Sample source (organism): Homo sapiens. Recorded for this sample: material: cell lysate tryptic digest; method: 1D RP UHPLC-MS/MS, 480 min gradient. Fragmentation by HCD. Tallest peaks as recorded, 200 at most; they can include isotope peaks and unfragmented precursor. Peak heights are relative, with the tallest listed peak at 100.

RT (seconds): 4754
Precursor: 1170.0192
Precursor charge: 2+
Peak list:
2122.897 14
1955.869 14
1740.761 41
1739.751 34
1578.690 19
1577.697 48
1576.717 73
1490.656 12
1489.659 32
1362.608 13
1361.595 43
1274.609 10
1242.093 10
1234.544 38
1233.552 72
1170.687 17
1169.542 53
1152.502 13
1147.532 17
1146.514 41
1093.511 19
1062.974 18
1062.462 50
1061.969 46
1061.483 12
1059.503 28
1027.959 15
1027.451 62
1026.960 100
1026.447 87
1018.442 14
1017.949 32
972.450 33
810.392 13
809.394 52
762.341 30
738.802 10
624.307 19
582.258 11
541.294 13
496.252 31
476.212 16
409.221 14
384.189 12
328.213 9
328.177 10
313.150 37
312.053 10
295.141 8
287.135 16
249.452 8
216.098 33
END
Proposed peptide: SQAPSQYSQQSSSYGQQSSFR as its M+1 isotope - good
PTMs: none
Monoisotopic mass: 2337.0258 Da
Matched intensity: 66%
Bond coverage: 15 of 20
Source protein: RNA-binding protein EWS (EWSR1, Q01844)
Organism: Homo sapiens
Order not shown by the fragments: S1-Q2, S5-Q6, G15-Q16, S19-R21
Peaks accounted for: b2 = 216.098 | b3 = 287.135 | internal PSQ-H2O = 295.141 | internal PSQ = 313.150 | b4 = 384.189 | y3 = 409.221 | internal PSQY = 476.212 | y4 = 496.252 | b6-NH3 = 582.258 | y5 = 624.307 | b7 = 762.341 | y7 = 809.394 | y7 isotope = 810.392 | y8 = 972.450 | y18-NH3^2 = 1017.949 | y18-NH3^2 isotope = 1018.442 | y18^2 = 1026.447 | y9 = 1059.503 | y19^2 = 1061.969 | y19^2 isotope = 1062.462 | y10 = 1146.514 | y11 = 1233.552 | y11 isotope = 1234.544 | y12 = 1361.595 | y12 isotope = 1362.608 | y13 = 1489.659 | y13 isotope = 1490.656 | y14 = 1576.717 | y15 = 1739.751 | y15 isotope = 1740.761